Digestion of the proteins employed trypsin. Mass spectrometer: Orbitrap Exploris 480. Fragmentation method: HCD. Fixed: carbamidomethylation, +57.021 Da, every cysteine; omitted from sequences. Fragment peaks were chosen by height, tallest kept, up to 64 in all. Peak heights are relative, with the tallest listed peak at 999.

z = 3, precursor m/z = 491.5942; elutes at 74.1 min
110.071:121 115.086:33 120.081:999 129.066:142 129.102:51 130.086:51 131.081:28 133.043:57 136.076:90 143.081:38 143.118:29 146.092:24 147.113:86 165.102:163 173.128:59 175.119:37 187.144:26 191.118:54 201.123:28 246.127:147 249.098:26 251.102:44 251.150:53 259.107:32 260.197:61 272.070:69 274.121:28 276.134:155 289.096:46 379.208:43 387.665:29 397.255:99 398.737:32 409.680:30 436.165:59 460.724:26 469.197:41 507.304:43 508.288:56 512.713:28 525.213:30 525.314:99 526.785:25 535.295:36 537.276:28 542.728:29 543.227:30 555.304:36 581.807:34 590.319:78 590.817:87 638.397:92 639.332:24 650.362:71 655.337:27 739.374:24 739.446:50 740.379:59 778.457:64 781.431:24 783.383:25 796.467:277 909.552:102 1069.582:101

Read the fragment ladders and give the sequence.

For the precursor at m/z 491.5942 in charge state 3+, the neutral mass is 1471.761 Da.

We read the y series from the C-terminus, starting from water plus a proton (19.018):
y1 147.113: +128.095 = K
y2 260.197: +113.084 = L/I
y3 397.255: +137.058 = H
y4 525.314: +128.059 = Q
y5 638.397: +113.083 = L/I
y6 739.446: +101.049 = T
y7 796.467: +57.021 = G
y8 909.552: +113.085 = L/I
y9 1069.582: +160.030 = C(+57.02)
From: last y ion; to: whole peptide (MH+); difference: 403.19 = a gap that this step does not resolve

For the b series, read from the N-terminus and start from a proton (1.007):
b ion 129.066: +128.059 = possibly Q, or A + G
b ion 276.134: +147.068 = F

Given the precursor mass, the b ion at 276.134 and the y ion at 1069.582 break bonds that are 128.06 apart: Q

Partial sequence: {128.059}FQCLGTLQHLK. I and L are not distinguished.

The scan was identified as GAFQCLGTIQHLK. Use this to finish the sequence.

128.059 Da is GA, whose residues add up to 128.059.
Whole peptide: calculated 1471.761 Da, measured 1471.761.

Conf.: firm, 99%
Peak assignments:
  147.113 y1+
  260.197 y2+
  397.255 y3+
  525.314 y4+
  638.397 y5+
  739.446 y6+
  796.467 y7+
  398.737 y7++
  909.552 y8+
  1069.582 y9+
  535.295 y9++
  129.066 b2+
  276.134 b3+
  129.102 y1-H2O+
  130.086 y1-NH3+
  507.304 y4-H2O+
  508.288 y4-NH3+
  778.457 y7-H2O+
  526.785 y9-NH3++
  590.319 y10-H2O++
  246.127 CL-CO internal
  251.150 HL internal
  274.121 CL internal
  289.096 QC internal
  379.208 IQH internal
  436.165 FQC internal
  110.071 immonium H
  120.081 immonium F
  133.043 immonium C(cam)
  590.817 y10-H2O++ 13C